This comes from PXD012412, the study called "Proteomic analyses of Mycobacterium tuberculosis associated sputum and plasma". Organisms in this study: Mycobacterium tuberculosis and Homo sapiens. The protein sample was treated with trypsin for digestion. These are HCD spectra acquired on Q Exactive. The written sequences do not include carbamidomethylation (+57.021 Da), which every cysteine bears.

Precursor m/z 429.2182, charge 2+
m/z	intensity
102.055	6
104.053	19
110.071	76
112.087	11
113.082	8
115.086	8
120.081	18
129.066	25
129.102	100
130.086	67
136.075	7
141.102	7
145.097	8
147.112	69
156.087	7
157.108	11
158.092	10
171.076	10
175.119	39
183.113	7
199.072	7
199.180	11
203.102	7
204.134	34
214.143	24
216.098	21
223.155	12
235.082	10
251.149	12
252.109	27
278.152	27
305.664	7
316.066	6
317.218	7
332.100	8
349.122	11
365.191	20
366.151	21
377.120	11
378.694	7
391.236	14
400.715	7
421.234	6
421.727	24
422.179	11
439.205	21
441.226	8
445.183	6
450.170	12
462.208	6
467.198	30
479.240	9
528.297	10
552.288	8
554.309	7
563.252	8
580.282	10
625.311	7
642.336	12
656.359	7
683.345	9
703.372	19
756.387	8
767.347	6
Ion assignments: 147.112 (y1+ +K); 278.152 (y2+ +M); 391.236 (y3+ +I); 528.297 (y4+ +H); 642.336 (y5+ +N); 756.387 (y6+ +N); 378.694 (y6++); 216.098 (b2+ +TN); 467.198 (b4+ +NH); 580.282 (b5+ +I); 129.102 (y1-H2O+); 130.086 (y1-NH3+); 625.311 (y5-NH3+); 199.072 (b2-NH3+); 450.170 (b4-NH3+); 563.252 (b5-NH3+); 439.205 (a4+); 552.288 (a5+); 365.191 (int(NHI)); 366.151 (int(NNH)); 104.053 (immonium M); 110.071 (immonium H)
Peptide call: TNNHIMK
Certainty: very high, 99%
Molecular formula: C35H60N12O11S; Calculated monoisotopic mass: 856.4225 Da; Precursor error: -0.8 ppm; Intensity explained: 54%; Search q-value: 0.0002; Protein match: Heparin cofactor 2 (SERPIND1, P05546); Organism: Homo sapiens; Order taken from the database: none